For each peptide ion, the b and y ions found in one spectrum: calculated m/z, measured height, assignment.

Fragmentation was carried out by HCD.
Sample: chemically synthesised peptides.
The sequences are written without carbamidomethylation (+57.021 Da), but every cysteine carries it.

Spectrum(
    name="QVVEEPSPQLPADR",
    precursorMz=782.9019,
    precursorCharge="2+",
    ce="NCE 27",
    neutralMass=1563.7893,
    mz=[175.119, 228.134, 290.146, 327.203, 361.183, 398.719, 442.235, 456.245, 458.236, 490.762, 555.283, 571.320, 585.288, 619.804, 682.341, 699.378, 718.873, 769.373, 796.431, 866.425, 883.463, 980.516, 994.484, 1107.568, 1109.559, 1238.601, 1337.670, 1436.738],
    intensity=[48, 260, 9, 132, 11, 55, 5, 87, 394, 117, 22, 51, 156, 7, 8, 10, 4, 17, 165, 3, 52, 999, 8, 33, 160, 209, 223, 7],
    label=["y1+", "b2+", "y2+", "b3+", "y3+", "y7++", "y8++", "b4+", "y4+", "y9++", "y10++", "y5+", "b5+", "y11++", "b6+", "y6+", "y13++", "b7+", "y7+", "b8+", "y8+", "y9+", "b9+", "b10+", "y10+", "y11+", "y12+", "y13+"]
)

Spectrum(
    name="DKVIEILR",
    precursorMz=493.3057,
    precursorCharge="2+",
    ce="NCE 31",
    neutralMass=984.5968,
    mz=[175.119, 244.129, 288.203, 322.211, 343.198, 401.287, 435.792, 456.282, 530.330, 585.324, 643.414, 698.408, 742.482, 811.492],
    intensity=[88, 303, 30, 2, 273, 116, 92, 37, 296, 9, 999, 7, 796, 1],
    label=["y1+", "b2+", "y2+", "y5++", "b3+", "y3+", "y7++", "b4+", "y4+", "b5+", "y5+", "b6+", "y6+", "b7+"]
)

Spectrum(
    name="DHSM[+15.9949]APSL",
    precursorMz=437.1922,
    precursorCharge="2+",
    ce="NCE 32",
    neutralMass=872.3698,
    mz=[110.071, 132.102, 219.134, 244.084, 253.093, 279.602, 316.187, 328.129, 340.125, 371.645, 387.224, 487.161, 558.198, 655.250, 742.282],
    intensity=[54, 450, 186, 68, 104, 53, 271, 87, 172, 12, 9, 403, 999, 17, 125],
    label=["imm(H)", "y1+", "y2+", "b4++", "b2+", "b5++", "y3+", "b6++", "b3+", "b7++", "y4+", "b4+", "b5+", "b6+", "b7+"]
)

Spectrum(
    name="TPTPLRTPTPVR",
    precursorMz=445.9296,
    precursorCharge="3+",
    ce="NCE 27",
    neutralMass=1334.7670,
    mz=[175.119, 186.124, 199.108, 285.174, 300.155, 333.700, 371.240, 384.224, 413.748, 432.751, 470.290, 472.288, 483.274, 518.817, 569.341, 617.867, 666.393, 670.388],
    intensity=[51, 7, 154, 8, 22, 9, 169, 9, 11, 3, 48, 17, 21, 999, 524, 191, 5, 11],
    label=["y1+", "y3++", "b2+", "y5++", "b3+", "b6++", "y3+", "b7++", "y7++", "b8++", "y8++", "y4+", "b9++", "y9++", "y5+", "y11++", "b6+", "y6+"]
)

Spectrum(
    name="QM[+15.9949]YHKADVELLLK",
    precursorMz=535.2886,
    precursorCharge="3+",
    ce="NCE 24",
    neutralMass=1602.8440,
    mz=[147.113, 260.197, 276.101, 352.663, 388.181, 486.365, 514.821, 583.351, 615.408, 616.292, 664.882, 672.834, 714.476, 729.376, 738.400, 829.503, 900.540],
    intensity=[875, 380, 223, 96, 109, 121, 648, 283, 242, 181, 999, 200, 276, 316, 270, 338, 548],
    label=["y1+", "y2+", "b2+", "b5++", "b6++", "y4+", "y9++", "y10++", "y5+", "b10++", "y11++", "b11++", "y6+", "b12++", "y12++", "y7+", "y8+"]
)

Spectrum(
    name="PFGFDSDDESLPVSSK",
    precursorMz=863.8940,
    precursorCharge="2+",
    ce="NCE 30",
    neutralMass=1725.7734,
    mz=[147.113, 234.145, 245.128, 302.150, 321.177, 420.245, 449.218, 517.298, 564.245, 630.382, 651.277, 717.414, 766.304, 815.368, 846.457, 881.331, 961.484, 1010.374, 1076.511, 1097.406, 1163.543, 1210.490, 1278.570, 1425.638, 1482.659, 1629.728],
    intensity=[94, 121, 258, 275, 333, 39, 60, 999, 156, 62, 22, 80, 46, 22, 62, 40, 59, 26, 45, 31, 128, 44, 117, 29, 141, 33],
    label=["y1+", "y2+", "b2+", "b3+", "y3+", "y4+", "b4+", "y5+", "b5+", "y6+", "b6+", "y7+", "b7+", "y15++", "y8+", "b8+", "y9+", "b9+", "y10+", "b10+", "y11+", "b11+", "y12+", "y13+", "y14+", "y15+"]
)

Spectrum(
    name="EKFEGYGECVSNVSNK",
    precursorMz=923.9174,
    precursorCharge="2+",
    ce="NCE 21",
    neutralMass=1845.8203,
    mz=[258.145, 261.156, 348.188, 405.213, 534.256, 561.299, 648.331, 754.341, 795.349, 859.396, 907.430, 940.405, 1036.473, 1093.494, 1199.504, 1256.558, 1313.579, 1400.579, 1442.622, 1499.647, 1589.690],
    intensity=[260, 318, 949, 365, 550, 128, 678, 282, 243, 432, 570, 409, 136, 999, 397, 350, 972, 182, 419, 511, 725],
    label=["b2+", "y2+", "y3+", "b3+", "b4+", "y5+", "y6+", "b6+", "y14++", "y15++", "y8+", "b8+", "y9+", "y10+", "b10+", "y11+", "y12+", "b12+", "y13+", "b13+", "y14+"]
)

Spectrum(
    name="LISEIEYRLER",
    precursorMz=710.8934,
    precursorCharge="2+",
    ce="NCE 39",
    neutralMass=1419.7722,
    mz=[175.119, 227.175, 304.162, 314.207, 368.709, 417.246, 433.230, 443.250, 489.772, 554.293, 573.347, 597.809, 654.351, 736.410, 848.440, 865.453, 978.537, 1004.541, 1107.579, 1194.611, 1246.668, 1307.695],
    intensity=[999, 473, 91, 153, 460, 203, 20, 126, 314, 80, 15, 303, 279, 111, 388, 61, 79, 78, 41, 240, 119, 14],
    label=["y1+", "b2+", "y2+", "b3+", "y5++", "y3+", "y6++", "b4+", "y7++", "y8++", "y4+", "y9++", "y10++", "y5+", "b7+", "y6+", "y7+", "b8+", "y8+", "y9+", "b10+", "y10+"]
)

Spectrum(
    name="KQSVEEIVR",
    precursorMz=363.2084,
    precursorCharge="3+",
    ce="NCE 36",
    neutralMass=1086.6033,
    mz=[175.119, 257.161, 274.187, 344.193, 387.271, 443.261, 516.314, 572.304, 645.357],
    intensity=[999, 436, 713, 146, 533, 119, 369, 27, 84],
    label=["y1+", "b2+", "y2+", "b3+", "y3+", "b4+", "y4+", "b5+", "y5+"]
)